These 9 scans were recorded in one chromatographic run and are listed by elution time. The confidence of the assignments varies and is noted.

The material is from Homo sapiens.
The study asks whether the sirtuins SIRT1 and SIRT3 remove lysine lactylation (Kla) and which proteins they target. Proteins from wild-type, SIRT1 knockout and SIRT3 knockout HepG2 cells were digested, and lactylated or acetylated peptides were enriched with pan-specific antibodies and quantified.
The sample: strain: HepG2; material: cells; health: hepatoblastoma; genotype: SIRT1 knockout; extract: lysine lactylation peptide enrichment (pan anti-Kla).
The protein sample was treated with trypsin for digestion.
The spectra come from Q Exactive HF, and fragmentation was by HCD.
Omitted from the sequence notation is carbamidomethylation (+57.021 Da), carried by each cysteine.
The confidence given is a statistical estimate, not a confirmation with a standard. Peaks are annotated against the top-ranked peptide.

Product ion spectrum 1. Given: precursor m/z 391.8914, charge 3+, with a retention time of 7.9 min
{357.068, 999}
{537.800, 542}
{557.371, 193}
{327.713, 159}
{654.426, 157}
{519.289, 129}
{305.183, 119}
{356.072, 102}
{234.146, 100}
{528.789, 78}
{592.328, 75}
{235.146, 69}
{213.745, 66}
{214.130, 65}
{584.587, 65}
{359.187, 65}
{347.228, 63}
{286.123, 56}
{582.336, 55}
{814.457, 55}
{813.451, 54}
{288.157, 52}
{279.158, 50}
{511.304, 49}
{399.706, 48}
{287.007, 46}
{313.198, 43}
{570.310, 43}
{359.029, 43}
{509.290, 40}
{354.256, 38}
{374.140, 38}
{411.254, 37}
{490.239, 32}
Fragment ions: y2 +SK at 234.146, y3 +A at 305.183, y5 +SK(lac) at 592.328, y9(2+) at 509.290, y10(2+) +G at 537.800, b3 +VGR at 313.198, b5 +PT at 511.304, b6 +A at 582.336, y3-17 at 288.157, y10-18(2+) at 528.789
First choice: VGRPTASK(lac)ASK 0.75

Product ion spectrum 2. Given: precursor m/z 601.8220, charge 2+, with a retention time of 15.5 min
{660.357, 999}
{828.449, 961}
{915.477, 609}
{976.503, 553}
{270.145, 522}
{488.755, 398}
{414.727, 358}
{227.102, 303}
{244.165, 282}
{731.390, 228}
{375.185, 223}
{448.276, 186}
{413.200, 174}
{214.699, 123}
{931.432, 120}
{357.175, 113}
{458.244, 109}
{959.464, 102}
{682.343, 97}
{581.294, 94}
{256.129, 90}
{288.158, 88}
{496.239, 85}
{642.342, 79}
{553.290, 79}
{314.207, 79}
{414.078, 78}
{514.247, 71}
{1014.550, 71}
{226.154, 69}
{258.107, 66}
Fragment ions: y3 +K(lac)TK at 448.276, y5 +PD at 660.357, y6 +A at 731.390, y7 +P at 828.449, y7(2+) at 414.727, y8 +S at 915.477, y8(2+) at 458.244, y9 +V at 1014.550, b3 +TSV at 288.158, b4 +S at 375.185, y5-18 at 642.342, b3-18 at 270.145, b4-18 at 357.175, SPA internal at 256.129, PDK(lac)T internal at 514.247, PAPDK(lac) internal at 581.294, PAPDK(lac)T internal at 682.343
First choice: TSVSPAPDK(lac)TK 0.85

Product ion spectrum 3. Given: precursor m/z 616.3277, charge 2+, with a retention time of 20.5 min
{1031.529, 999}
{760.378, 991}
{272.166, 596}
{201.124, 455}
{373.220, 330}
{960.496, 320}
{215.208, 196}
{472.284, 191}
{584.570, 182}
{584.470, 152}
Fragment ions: y3 +TPR at 373.220, y8 at 1031.529, b2 +TV at 201.124, b3 +A at 272.166, b4 +K(lac) at 472.284, b6 +CQ at 760.378, b8 +VT at 960.496
First choice: TVAK(lac)CQVTPR 0.90

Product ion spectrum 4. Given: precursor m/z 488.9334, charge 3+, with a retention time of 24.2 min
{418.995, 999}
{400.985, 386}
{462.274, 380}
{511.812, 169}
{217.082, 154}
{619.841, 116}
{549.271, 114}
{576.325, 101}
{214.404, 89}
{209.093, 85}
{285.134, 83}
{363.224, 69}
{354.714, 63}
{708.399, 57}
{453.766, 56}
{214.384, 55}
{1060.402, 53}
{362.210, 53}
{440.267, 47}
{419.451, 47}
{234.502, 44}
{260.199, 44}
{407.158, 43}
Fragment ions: y5(2+) at 363.224, y7(2+) +PT at 462.274, y8(2+) +V at 511.812, y9(2+) +E at 576.325, y10(2+) +S at 619.841, y5-17(2+) at 354.714, y7-17(2+) at 453.766, b2-18 at 209.093
First choice: EPSEVPTPK(lac)RPR 0.35

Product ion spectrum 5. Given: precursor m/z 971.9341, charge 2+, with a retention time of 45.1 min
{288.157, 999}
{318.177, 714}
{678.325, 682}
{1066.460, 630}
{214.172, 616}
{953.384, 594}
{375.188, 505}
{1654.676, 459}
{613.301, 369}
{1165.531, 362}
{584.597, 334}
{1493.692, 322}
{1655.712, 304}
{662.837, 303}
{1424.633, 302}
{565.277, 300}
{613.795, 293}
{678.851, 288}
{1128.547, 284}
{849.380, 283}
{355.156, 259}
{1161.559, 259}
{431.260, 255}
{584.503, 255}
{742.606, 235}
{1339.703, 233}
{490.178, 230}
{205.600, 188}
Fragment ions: y3 +GNK at 318.177, y4 +I at 431.260, y6 +SC at 678.325, y8 +CD at 953.384, y9 +L at 1066.460, y10 +V at 1165.531, y15 at 1654.676, b2 +SK(lac) at 288.157, b3 +S at 375.188
First choice: SK(lac)SGSEEVLCDSCIGNK isolated at M+1 0.90

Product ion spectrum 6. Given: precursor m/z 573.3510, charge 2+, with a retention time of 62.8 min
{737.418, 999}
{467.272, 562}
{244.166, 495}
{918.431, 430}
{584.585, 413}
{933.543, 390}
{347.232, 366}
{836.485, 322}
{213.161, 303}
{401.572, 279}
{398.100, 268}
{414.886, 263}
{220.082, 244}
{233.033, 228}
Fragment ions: y2 +K(lac)K at 347.232, y6 at 737.418, y7 +V at 836.485, y8 +P at 933.543, y8(2+) at 467.272, b2 +LV at 213.161
First choice: LVPVGYGIK(lac)K 0.35

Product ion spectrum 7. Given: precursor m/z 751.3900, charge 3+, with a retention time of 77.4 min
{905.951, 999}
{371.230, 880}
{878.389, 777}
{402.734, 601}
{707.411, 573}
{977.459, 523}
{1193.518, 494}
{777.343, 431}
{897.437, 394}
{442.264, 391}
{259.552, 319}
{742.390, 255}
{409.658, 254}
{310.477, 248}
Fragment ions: y7 at 777.343, y8 +T at 878.389, y9 +V at 977.459, y11 +SE at 1193.518, y18(2+) at 905.951, b3 +GLK(lac) at 371.230, b4 +A at 442.264, b7 +PPA at 707.411, b8(2+) +P at 402.734, y18-17(2+) at 897.437
First choice: GLK(lac)APPAPLAASEVTNSNSAER 0.40

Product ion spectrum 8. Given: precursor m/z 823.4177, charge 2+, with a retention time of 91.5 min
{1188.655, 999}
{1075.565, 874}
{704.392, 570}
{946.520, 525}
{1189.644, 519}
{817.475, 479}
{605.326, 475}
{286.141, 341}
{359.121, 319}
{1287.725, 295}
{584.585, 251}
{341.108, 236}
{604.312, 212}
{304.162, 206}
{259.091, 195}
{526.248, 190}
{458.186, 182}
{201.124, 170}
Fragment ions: y2 +ER at 304.162, y4 +TK(lac) at 605.326, y5 +V at 704.392, y6 +I at 817.475, y7 +E at 946.520, y8 +E at 1075.565, y9 +L at 1188.655, y10 +V at 1287.725, b4 at 359.121, b5 +V at 458.186, b4-18 at 341.108, VT internal at 201.124, EE internal at 259.091, GEV internal at 286.141
First choice: GDGEVLEEIVTK(lac)ER 0.90

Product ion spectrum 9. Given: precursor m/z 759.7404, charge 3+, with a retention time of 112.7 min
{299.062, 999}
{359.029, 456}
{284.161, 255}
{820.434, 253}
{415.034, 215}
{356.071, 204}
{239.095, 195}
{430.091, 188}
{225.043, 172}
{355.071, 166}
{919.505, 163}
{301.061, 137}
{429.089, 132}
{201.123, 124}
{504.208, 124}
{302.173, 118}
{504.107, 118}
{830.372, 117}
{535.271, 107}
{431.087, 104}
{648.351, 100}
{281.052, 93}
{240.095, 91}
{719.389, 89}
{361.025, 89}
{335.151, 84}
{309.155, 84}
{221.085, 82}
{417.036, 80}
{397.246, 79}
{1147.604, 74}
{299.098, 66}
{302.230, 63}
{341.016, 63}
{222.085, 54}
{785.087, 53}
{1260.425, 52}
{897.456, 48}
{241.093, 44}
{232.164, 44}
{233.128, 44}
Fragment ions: y2 +CR at 335.151, y3 +K(lac) at 535.271, y4 +L at 648.351, y5 +A at 719.389, y6 +T at 820.434, y7 +V at 919.505, y9 +DI at 1147.604, b2 +TV at 201.123, b3 +T at 302.173, b3-18 at 284.161, b4-18 at 397.246, PYQD internal at 504.208
First choice: TVTIPTQPYQDIVTALK(lac)CR isolated at M+1 0.90